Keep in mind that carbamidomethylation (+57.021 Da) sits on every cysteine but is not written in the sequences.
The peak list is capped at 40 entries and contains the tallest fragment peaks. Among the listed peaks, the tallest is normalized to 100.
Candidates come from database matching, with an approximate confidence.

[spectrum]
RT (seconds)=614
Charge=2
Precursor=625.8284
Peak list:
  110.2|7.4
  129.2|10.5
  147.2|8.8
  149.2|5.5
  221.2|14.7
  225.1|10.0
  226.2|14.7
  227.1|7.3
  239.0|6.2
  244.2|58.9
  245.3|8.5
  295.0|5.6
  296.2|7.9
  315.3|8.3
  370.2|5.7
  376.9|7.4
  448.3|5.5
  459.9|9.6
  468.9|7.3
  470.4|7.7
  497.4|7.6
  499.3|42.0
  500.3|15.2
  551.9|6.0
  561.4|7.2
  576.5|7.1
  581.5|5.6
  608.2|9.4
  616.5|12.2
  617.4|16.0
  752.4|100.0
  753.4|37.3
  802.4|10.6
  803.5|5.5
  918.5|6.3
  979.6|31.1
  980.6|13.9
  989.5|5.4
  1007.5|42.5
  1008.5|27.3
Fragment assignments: 147.2 y1, 244.2 y2, 315.3 y3, 499.3 y5, 752.4 b6, 376.9 b6++, 468.9 b8++, 1007.5 b9, 129.2 y1-H2O, 226.2 y2-H2O, 470.4 y9-H2O++, 918.5 b8-H2O, 459.9 b8-H2O++, 989.5 b9-H2O, 979.6 a9, 500.3 y5 isotope, 753.4 b6 isotope, 1008.5 b9 isotope
Sequence: HRETLDPSAPK, 90%
Modified residues: none | Molecular formula: C53H87N17O18 | Precursor error: +0.6 ppm | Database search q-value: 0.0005 | Source protein: Cytochrome P450 2B6 (CYP2B6, P20813) | Position in protein: 252-262 | Organism: Homo sapiens

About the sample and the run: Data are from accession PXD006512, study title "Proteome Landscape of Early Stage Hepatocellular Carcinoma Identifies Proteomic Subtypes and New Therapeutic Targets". The biological source of the sample is Homo sapiens. Protein digestion was performed with trypsin. Which instrument and fragmentation? Orbitrap Fusion and HCD. Low-resolution MS/MS; allow 0.5 m/z on fragment masses.